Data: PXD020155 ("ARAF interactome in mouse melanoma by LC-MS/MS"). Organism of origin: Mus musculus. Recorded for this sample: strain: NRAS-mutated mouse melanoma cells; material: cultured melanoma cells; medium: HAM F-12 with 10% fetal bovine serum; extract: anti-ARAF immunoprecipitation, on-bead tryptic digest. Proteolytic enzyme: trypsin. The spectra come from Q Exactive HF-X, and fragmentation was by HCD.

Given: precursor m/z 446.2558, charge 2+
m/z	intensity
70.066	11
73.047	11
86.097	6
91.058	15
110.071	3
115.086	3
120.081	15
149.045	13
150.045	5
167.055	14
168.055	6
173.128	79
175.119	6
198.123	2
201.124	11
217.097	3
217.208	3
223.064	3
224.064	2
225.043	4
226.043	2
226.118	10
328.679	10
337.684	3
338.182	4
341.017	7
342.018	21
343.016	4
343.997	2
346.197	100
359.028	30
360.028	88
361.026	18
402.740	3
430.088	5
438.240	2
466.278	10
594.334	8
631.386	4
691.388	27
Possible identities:
  SLPQKYR | near certain, 99%
Calculated monoisotopic mass: 890.4974 Da
Mass error: -0.4 ppm
Matched intensity: 49%
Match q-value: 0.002
Neutral mass: 890.497 Da
Residues the ladder does not order: none
Annotated peaks: 70.066 is Imm-P, 86.097 is Imm-L/I, 173.128 is a2, 175.119 is y1, 198.123 is internal PQ-CO, 201.124 is b2, 226.118 is internal PQ, 337.684 is y5-NH3 2+, 338.182 is y2, 346.197 is y5 2+, 402.740 is y6 2+, 466.278 is y3, 594.334 is y4, 691.388 is y5